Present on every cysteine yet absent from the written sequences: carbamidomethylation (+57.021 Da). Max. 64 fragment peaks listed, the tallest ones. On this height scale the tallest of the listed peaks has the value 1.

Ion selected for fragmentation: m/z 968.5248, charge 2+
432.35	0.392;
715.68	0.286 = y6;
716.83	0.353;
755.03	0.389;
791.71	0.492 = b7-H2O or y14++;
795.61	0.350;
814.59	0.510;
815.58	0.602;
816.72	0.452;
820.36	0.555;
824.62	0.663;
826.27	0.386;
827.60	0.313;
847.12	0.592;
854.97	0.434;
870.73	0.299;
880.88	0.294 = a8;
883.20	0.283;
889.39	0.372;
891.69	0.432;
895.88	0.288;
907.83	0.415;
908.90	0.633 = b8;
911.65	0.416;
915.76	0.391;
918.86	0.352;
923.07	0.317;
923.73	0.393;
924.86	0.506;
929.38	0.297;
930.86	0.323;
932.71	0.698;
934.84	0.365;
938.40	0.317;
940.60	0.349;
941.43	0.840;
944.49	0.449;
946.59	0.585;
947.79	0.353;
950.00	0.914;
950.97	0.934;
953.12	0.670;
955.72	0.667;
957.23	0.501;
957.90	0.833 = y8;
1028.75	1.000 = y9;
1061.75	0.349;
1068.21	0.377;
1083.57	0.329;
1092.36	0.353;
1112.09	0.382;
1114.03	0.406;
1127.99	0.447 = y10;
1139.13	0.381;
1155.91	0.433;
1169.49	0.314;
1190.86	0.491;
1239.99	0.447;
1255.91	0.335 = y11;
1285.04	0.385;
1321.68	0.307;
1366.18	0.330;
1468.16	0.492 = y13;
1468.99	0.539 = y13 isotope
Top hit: LLQNPDQVAQNGLLAWR (prob. 99%)
Molecular formula: C86H138N26O25
Cleavages seen: 6 of 16
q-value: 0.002
Neutral mass: 1935.035 Da
Stretches of unproven order: L1-N4, P5-D6, Q10-N11, G12-R17

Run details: Taxon: Selaginella moellendorffii. Experimental condition: run type: fraction series; material: green tissue; extract: native protein extract, size exclusion chromatography; fraction: SEC fraction 33. The sample was digested using trypsin. Instrument used: Orbitrap Fusion Lumos. Fragment masses are of low resolution, good to about 0.5 m/z.